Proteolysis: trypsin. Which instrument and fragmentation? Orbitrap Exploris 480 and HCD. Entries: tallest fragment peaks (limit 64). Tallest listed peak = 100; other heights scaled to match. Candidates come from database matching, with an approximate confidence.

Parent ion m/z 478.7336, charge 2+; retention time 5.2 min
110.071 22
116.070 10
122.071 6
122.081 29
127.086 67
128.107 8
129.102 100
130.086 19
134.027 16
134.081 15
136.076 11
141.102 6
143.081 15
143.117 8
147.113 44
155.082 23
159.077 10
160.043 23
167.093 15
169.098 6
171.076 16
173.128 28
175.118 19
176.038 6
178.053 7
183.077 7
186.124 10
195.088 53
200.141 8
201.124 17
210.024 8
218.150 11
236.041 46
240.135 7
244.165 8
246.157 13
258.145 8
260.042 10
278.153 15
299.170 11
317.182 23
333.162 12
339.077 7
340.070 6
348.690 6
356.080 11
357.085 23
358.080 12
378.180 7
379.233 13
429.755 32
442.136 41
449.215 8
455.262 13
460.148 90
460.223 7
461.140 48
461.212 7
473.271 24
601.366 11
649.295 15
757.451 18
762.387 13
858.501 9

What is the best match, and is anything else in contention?
GHIAEAC[+57.0215]AK
Certainty: 99%

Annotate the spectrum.
129.102 → y(1)-H2O
195.088 → b(2)
147.113 → y(1)
110.071 → imm(H)
130.086 → y(1)-NH3
201.124 → y(2)-NH3
649.295 → y(6)
167.093 → a(2)
762.387 → y(7)
218.150 → y(2)
200.141 → y(2)-H2O
449.215 → y(4)
378.180 → y(3)

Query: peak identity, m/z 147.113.
m/z 147.113 is labelled y(1), which refers to the last residue (K), charge 1+.

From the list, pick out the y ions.
y1, y2, y3, y4, y6 and y7.